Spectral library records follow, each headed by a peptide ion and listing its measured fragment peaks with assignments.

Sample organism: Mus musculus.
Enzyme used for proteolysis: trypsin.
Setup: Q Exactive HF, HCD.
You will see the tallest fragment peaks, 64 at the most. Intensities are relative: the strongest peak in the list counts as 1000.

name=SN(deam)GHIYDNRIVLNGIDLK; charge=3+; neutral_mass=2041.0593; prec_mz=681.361
- mass=101.071;height=143
- mass=102.055;height=136
- mass=104.053;height=125
- mass=110.072;height=369 [Imm-H]
- mass=120.081;height=316
- mass=129.102;height=771 [y1-H2O]
- mass=130.086;height=480 [y1-NH3]
- mass=136.076;height=253 [Imm-Y]
- mass=141.102;height=252
- mass=147.113;height=901 [y1]
- mass=159.091;height=215
- mass=175.119;height=115
- mass=195.088;height=186 [int(GH)]
- mass=199.181;height=200
- mass=201.123;height=218
- mass=228.134;height=144 [int(LN)]
- mass=242.187;height=135 [y2-H2O]
- mass=244.166;height=121
- mass=260.197;height=1000 [y2]
- mass=272.176;height=141
- mass=301.304;height=171
- mass=301.348;height=167
- mass=359.189;height=113
- mass=369.152;height=340 [a4]
- mass=375.224;height=175 [y3]
- mass=397.147;height=650 [b4]
- mass=476.291;height=128
- mass=482.236;height=155 [a5]
- mass=510.229;height=373 [b5]
- mass=529.738;height=108 [b9^2]
- mass=577.321;height=166
- mass=586.270;height=121
- mass=614.006;height=124 [y16^3]
- mass=614.344;height=174 [y16^3 isotope]
- mass=627.880;height=642 [y11^2]
- mass=635.811;height=132 [b11^2]
- mass=672.850;height=123
- mass=675.383;height=192
- mass=676.034;height=126
- mass=692.357;height=115 [b12^2]
- mass=717.366;height=193
- mass=749.375;height=132 [b13^2]
- mass=766.923;height=399 [y13^2]
- mass=769.937;height=206
- mass=770.439;height=282
- mass=773.410;height=112
- mass=777.884;height=158 [b14^2]
- mass=778.388;height=196 [b14^2 isotope]
- mass=788.320;height=229 [b7]
- mass=801.408;height=206
- mass=816.438;height=108
- mass=823.464;height=380 [y14^2]
- mass=826.454;height=117
- mass=826.973;height=171
- mass=827.475;height=291
- mass=883.439;height=108
- mass=884.039;height=175
- mass=891.431;height=368
- mass=891.936;height=542 [b16^2]
- mass=907.949;height=177
- mass=908.436;height=183
- mass=995.573;height=186
- mass=1273.659;height=222
- mass=1386.733;height=199
Confidence: highly likely